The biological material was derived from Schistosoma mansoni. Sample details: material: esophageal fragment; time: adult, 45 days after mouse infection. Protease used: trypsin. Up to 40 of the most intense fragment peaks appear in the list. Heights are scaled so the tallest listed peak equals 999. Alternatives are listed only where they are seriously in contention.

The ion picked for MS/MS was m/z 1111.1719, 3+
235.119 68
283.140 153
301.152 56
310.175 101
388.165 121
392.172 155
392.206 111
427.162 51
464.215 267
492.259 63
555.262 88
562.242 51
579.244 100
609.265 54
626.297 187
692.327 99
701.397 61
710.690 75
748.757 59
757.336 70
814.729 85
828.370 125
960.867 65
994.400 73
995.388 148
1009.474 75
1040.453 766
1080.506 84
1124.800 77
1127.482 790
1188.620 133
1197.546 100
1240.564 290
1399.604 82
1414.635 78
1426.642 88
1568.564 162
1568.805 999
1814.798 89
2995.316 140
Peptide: N[Deamidated]GKYDLDFKNPHSAESTWLSPDAMANMYK [95%]
Molecular formula: C147H215N37O48S2; Intensity explained: 55%; Bonds covered: 14 of 28
Explained peaks:
310.175 → y2
555.262 → y4
626.297 → y5
757.336 → y6
828.370 → y7
1040.453 → y9
1127.482 → y10
1240.564 → y11
1426.642 → y12
1814.798 → y16
301.152 → b3
464.215 → b4
579.244 → b5
692.327 → b6
609.265 → y5-NH3
283.140 → b3-H2O
235.119 → internal PH
388.165 → internal AMAN